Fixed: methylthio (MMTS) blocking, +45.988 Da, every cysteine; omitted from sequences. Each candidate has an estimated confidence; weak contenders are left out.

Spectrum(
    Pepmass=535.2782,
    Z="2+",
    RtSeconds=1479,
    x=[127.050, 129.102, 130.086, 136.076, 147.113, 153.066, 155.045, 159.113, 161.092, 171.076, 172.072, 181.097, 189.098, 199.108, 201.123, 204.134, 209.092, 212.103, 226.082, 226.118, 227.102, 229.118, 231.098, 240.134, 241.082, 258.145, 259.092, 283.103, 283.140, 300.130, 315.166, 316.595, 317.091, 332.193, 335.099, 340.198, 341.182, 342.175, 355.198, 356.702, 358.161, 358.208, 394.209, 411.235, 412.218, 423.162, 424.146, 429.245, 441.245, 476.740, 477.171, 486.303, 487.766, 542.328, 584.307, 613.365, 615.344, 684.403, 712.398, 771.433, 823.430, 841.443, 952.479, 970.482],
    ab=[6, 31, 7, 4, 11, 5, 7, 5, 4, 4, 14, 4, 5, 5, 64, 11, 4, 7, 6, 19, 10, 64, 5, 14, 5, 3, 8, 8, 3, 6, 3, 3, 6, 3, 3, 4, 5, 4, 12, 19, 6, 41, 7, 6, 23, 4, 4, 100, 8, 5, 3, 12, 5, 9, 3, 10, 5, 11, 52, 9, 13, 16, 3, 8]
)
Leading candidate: VEEPEKPNK
Confidence in the match: near certain
Alternative assignments: none in contention
Elemental formula: C46H76N12O17 | Precursor mass error: -3.1 ppm | Share of listed intensity explained: 59% | Bond coverage: 7 of 8 | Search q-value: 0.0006 | Neutral mass: 1068.542 Da | Specificity: one end was not made by the enzyme | Order not fixed by the main ion series: P7-N8
Annotated peaks: 129.102 (y1-H2O), 130.086 (y1-NH3), 147.113 (y1), 199.108 (internal EP-CO), 201.123 (a2), 209.092 (internal EP-H2O), 212.103 (internal PN), 227.102 (internal EP), 229.118 (b2), 231.098 (internal EE-CO), 240.134 (internal EK-H2O), 241.082 (internal EE-H2O), 258.145 (internal EK), 259.092 (internal EE), 340.198 (y3-H2O), 341.182 (y3-NH3), 355.198 (internal PEK), 356.702 (y6++), 358.161 (b3), 358.208 (y3), 412.218 (y7-H2O++), 476.740 (y8-H2O++), 486.303 (y4), 615.344 (y5), 712.398 (y6), 823.430 (y7-H2O), 841.443 (y7), 952.479 (y8-H2O), 970.482 (y8)

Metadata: The sample comes from Marchantia polymorpha. Digestion was done with trypsin. Instrument: Orbitrap Exploris 480; fragmentation: HCD.